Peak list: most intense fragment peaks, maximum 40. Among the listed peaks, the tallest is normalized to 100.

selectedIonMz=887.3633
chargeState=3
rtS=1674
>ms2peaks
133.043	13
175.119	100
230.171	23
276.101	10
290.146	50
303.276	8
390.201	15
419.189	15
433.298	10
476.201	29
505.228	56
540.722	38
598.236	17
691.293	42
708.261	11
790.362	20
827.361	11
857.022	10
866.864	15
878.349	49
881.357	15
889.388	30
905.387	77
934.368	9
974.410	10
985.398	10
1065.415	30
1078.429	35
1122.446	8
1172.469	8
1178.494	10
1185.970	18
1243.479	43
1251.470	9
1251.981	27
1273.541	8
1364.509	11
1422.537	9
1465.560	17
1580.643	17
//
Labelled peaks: [(175.119, "y1"), (290.146, "y2"), (419.189, "y3"), (708.261, "y5"), (476.201, "y7^2+"), (540.722, "y8^2+"), (598.236, "y9^2+"), (878.349, "y14^2+"), (985.398, "y16^2+"), (1078.429, "y18^2+"), (390.201, "b1"), (505.228, "b2"), (691.293, "b4"), (790.362, "b5"), (905.387, "b6"), (1065.415, "b7"), (1178.494, "b8"), (1580.643, "b12"), (1185.970, "b18^2+"), (1243.479, "b19^2+"), (934.368, "y7-NH3"), (1364.509, "y11-NH3"), (1465.560, "y12-NH3"), (881.357, "parent-H2O^3+"), (133.043, "immonium C(cam)"), (230.171, "intact tag")]
Proposed peptide: [TMT6plex]-C[Carbamidomethyl]N[Deamidated]GEVDC[Carbamidomethyl]ITGEDESRC[Carbamidomethyl]EEDR
Probability correct: 0.99
Other candidates: none
Modifications: a TMT 6/10/11-plex tag on the N-terminus, carbamidomethylation on C1, deamidation on N2, carbamidomethylation on C7 and carbamidomethylation on C16; Monoisotopic mass: 2659.0635 Da; Precursor error: +1.7 ppm; Cleavages seen: 14 of 19; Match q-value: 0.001; Residues whose order the peaks leave open: G3-E4, T9-E11, S14-R15, C16-E17

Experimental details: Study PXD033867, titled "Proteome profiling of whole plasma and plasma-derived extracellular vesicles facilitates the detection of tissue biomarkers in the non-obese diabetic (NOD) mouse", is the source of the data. Species sampled: Mus musculus. The sample: strain: NOD; fraction: HiRIEF fraction 02. enzyme=trypsin. Mass spectrometer Q Exactive HF, fragmentation HCD.